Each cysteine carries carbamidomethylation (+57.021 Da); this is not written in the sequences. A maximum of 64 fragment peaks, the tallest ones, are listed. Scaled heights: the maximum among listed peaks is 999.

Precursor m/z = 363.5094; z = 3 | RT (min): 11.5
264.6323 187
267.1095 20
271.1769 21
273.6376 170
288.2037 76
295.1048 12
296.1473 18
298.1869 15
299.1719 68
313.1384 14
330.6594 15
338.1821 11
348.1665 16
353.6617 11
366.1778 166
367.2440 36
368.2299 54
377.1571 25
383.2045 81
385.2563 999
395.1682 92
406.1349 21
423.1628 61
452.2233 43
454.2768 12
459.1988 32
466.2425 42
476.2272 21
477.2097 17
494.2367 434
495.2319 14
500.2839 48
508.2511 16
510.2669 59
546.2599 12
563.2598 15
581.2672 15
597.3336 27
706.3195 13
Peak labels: y2+ 338.18, b4-H2O+ 377.16, b4+ 395.17, y3+ 452.22, y8++ 476.23, b5+ 508.25, y4-H2O+ 563.26, y4+ 581.27
Best hit: HAADLENYR
Est. probability: 90%
Formula: C46H69N15O16
Monoisotopic mass: 1087.5047 Da
Mass error: +1.6 ppm
Matched intensity: 8%
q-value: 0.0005
From protein: Protein GrpE (grpE, P95333)
Protein's organism: Myxococcus xanthus
Measured neutral mass: 1087.506 Da
Order not shown by the fragments: A2-D4, Y8-R9
Probably mixed in: VHEQPDPLR [z=3] - y2+ 288.20, b3+ 366.18, y3+ 385.26, b4+ 494.24, y4+ 500.28, y5+ 597.33, b6+ 706.32

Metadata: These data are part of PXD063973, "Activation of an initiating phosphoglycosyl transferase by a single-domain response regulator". Sample from Myxococcus xanthus DK 1622. The sample: strain: DK1622 background; material: cells. Proteins were digested with trypsin. The peptide ions were fragmented by HCD; the mass spectrometer was Orbitrap Exploris 480.